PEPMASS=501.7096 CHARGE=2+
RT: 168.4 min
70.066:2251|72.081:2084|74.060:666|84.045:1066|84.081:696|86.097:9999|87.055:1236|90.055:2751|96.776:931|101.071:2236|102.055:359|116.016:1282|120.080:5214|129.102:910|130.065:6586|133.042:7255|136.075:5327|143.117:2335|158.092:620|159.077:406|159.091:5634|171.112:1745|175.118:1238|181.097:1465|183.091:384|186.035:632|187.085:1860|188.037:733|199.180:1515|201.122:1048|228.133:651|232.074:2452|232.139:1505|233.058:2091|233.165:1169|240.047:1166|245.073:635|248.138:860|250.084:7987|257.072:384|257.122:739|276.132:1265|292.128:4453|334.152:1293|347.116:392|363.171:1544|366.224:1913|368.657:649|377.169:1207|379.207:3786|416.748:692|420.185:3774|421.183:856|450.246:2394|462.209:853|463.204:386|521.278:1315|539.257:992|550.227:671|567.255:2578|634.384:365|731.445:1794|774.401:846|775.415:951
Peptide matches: {"YQQFWC[Carbamidomethyl]A": 0.95}
Modified residues: carbamidomethylation on C6 | Calculated mass: 1001.4065 Da | Intensity explained: 43% | Measured neutral mass: 1001.405 Da | Order not shown by the fragments: Y1-Q2
Peak identities: y1 at 90.055; y2 at 250.084; b2 at 292.128; b3 at 420.185; b4 at 567.255; y2-18 at 232.074; b4-17 at 550.227; a4 at 539.257; internal QFW at 462.209; imm. Q-17 at 84.045; imm. Q at 101.071; imm. F at 120.080; imm. C(cam) at 133.042; imm. Y at 136.075; imm. W at 159.091

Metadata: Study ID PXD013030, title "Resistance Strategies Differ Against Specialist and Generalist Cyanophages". Conditions of this sample: organism: Synechococcus; treatment: cyanophage infection. Digestion was done with trypsin. Mass spectrometer: Q Exactive. Fragmentation method: HCD.